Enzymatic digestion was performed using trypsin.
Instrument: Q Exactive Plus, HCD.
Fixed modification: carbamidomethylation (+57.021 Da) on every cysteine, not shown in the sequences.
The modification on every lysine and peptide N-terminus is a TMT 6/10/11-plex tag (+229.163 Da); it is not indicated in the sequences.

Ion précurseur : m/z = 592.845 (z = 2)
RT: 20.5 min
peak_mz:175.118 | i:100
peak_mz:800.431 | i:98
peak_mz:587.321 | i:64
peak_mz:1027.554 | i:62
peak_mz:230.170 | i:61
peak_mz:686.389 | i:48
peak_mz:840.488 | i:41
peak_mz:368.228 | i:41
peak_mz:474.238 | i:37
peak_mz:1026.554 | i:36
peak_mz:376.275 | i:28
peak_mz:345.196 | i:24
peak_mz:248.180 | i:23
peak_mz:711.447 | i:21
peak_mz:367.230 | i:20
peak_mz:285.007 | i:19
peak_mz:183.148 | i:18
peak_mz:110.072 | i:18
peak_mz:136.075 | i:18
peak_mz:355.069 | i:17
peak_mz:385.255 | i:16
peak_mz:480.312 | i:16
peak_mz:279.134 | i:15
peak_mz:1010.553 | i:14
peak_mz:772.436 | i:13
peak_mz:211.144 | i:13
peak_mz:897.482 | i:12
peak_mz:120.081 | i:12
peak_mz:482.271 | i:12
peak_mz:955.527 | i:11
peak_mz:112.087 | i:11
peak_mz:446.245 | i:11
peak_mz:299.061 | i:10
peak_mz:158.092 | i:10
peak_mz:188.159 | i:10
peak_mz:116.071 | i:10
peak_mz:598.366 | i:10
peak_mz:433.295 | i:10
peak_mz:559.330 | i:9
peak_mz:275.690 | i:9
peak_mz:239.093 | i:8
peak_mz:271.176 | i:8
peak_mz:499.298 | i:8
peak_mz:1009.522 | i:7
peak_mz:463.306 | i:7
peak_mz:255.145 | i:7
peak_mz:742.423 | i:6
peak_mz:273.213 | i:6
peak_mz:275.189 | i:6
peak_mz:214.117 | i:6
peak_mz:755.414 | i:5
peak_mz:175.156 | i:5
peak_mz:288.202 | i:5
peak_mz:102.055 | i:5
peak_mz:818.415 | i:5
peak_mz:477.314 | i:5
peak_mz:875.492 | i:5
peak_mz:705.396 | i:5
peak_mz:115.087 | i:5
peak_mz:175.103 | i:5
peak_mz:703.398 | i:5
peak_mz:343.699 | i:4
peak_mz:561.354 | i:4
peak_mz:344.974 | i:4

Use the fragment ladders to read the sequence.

Given a precursor m/z of 592.845 and a charge of 2+, the neutral mass equals 1183.675 Da.

y series, C-terminal end first, starting from the mass of water plus a proton (19.018):
y1 175.118: +156.100 = R
y2 288.202: +113.084 = L/I
y3 385.255: +97.053 = P
y4 499.298: +114.043 = N
y5 598.366: +99.068 = V
y6 711.447: +113.081 = L/I
y7 840.488: +129.041 = E
Final y -> MH+: 344.19 = D with the terminal +229.16

Here is the b series, read from the N-terminus and starting from a proton (1.007):
b1 345.196: +344.189 = D with the terminal +229.16
b2 474.238: +129.042 = E
b3 587.321: +113.083 = L/I
b4 686.389: +99.068 = V
b5 800.431: +114.042 = N
b6 897.482: +97.051 = P
From the final b ion to the whole peptide (MH+ minus water): 269.19 = a gap that may be L/I + R (this step gives no order)

This spectrum was matched to DEIVNPLR, which has a computed mass of 1183.676 Da. Caveat: nothing in these steps tells L from I.

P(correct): 0.99
Fragment annotation:
m/z 175.118: y1
m/z 288.202: y2
m/z 385.255: y3
m/z 499.298: y4
m/z 598.366: y5
m/z 711.447: y6
m/z 840.488: y7
m/z 345.196: b1
m/z 474.238: b2
m/z 587.321: b3
m/z 686.389: b4
m/z 800.431: b5
m/z 897.482: b6
m/z 158.092: y1-NH3
m/z 271.176: y2-NH3
m/z 368.228: y3-NH3
m/z 482.271: y4-NH3
m/z 446.245: a2
m/z 559.330: a3
m/z 772.436: a5
m/z 183.148: int. PL-CO
m/z 211.144: int. PL
m/z 214.117: int. VN
m/z 102.055: E immonium
m/z 112.087: R-NH3 immonium
m/z 230.170: intact tag